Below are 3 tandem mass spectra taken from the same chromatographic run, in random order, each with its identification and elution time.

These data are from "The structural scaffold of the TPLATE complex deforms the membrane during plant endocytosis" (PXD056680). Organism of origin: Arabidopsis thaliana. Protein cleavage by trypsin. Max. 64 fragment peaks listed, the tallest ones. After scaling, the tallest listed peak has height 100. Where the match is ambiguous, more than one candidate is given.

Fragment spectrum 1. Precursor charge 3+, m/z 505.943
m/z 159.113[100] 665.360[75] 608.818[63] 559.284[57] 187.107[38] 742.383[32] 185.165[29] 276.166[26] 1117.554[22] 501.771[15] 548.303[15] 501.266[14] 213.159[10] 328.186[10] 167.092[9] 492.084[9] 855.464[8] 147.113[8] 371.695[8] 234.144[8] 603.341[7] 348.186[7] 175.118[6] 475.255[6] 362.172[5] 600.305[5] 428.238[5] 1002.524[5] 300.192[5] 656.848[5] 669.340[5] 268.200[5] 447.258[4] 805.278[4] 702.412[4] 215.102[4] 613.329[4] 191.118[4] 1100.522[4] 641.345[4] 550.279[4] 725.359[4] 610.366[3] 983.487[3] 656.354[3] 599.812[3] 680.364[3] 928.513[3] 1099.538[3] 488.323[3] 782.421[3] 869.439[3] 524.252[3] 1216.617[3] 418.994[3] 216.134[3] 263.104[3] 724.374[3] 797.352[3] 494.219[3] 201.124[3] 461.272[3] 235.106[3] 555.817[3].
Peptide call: SVIVDFIH[+57.0215]SLNSK
Estimated probability: 0.90
Ions assigned:
147.11: y1
159.11: a2
185.17: int(VI-CO)
187.11: b2
201.12: int(SL)
213.16: int(VI)
215.10: int(VD)
216.13: y2-H2O
234.14: y2
235.11: int(DF-CO)
263.10: int(DF)
300.19: b3
328.19: int(IVD)
348.19: y3
362.17: int(VDF)
371.70: y6(2+)
428.24: y7(2+)
461.27: y4
475.26: int(IVDF)
501.77: y8(2+)
548.30: y5
550.28: y9-H2O(2+)
559.28: y9(2+)
599.81: y10-H2O(2+)
600.31: y10-NH3(2+)
608.82: y10(2+)
656.35: y11-H2O(2+)
656.85: y11-NH3(2+)
665.36: y11(2+)
724.37: y6-H2O
725.36: y6-NH3
742.38: y6
855.46: y7
1117.55: y9
RT (min): 106.5

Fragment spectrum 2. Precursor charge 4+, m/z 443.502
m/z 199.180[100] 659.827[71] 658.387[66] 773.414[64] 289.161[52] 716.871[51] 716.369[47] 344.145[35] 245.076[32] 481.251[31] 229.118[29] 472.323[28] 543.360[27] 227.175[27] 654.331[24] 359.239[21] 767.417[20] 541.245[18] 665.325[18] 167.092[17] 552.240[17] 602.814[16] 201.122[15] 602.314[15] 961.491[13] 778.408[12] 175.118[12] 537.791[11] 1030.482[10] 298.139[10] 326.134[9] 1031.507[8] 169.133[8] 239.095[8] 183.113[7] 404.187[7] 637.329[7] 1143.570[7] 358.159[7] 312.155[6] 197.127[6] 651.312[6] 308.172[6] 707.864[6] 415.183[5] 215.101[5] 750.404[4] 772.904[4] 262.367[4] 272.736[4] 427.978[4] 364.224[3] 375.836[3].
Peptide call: LLIIDEIH[+57.0215]LLHDNR
Estimated probability: 0.90
Ions assigned:
175.12: y1
199.18: a2
201.12: int(ID-CO)
227.18: b2
229.12: int(ID)
245.08: int(DE)
289.16: y2
308.17: int(IH[+57.0215])
358.16: int(IDE)
404.19: y3
481.25: y7(2+)
537.79: y8(2+)
541.25: y4
552.24: int(DEIH[+57.0215])
602.31: y9(2+)
602.81: y9(2+)+i
651.31: y10-NH3(2+)
654.33: y5
659.83: y10(2+)
707.86: y11-NH3(2+)
716.37: y11(2+)
716.87: y11(2+)+i
767.42: y6
772.90: y12(2+)
961.49: y7
RT (min): 113.4

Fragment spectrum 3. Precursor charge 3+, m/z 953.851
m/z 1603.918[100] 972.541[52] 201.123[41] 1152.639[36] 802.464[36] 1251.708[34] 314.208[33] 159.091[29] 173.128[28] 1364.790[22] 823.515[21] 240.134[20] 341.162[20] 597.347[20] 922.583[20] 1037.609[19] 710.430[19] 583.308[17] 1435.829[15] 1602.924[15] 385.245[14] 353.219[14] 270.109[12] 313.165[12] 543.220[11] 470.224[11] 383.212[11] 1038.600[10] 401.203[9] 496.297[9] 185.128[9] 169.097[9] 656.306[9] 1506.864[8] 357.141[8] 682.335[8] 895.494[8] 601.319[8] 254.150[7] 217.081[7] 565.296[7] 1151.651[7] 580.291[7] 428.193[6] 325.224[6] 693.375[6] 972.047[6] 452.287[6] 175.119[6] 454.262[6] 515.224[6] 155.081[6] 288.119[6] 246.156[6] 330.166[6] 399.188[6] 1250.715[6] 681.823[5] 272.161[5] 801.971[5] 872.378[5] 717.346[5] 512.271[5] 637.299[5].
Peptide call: SIIASELSDPGWPAALVN[+0.9840]DVLLTLHAR
Estimated probability: 0.98
Ions assigned:
155.08: int(PG)
159.09: W immonium
169.10: int(PA)
173.13: a2
175.12: y1
185.13: int(IA)
201.12: b2
217.08: int(SE)
240.13: int(PAA)
246.16: y2
254.15: int(IAS-H2O)
270.11: int(DPG)
272.16: int(IAS)
288.12: int(ASE)
314.21: b3
330.17: int(SEL)
341.16: int(PGW)
353.22: int(PAAL)
357.14: int(SDPG)
383.21: y3
385.25: b4
401.20: int(IASE)
452.29: int(PAALV)
454.26: b5-H2O
496.30: y4
580.29: int(PGWPAA)
583.31: b6-H2O
597.35: y5
601.32: b6
710.43: y6
802.46: y15(2+)
823.52: y7
895.49: y16(2+)
922.58: y8
972.54: y18(2+)
1037.61: y9
1152.64: y10
1251.71: y11
1364.79: y12
1435.83: y13
1506.86: y14
1603.92: y15
RT (min): 165.3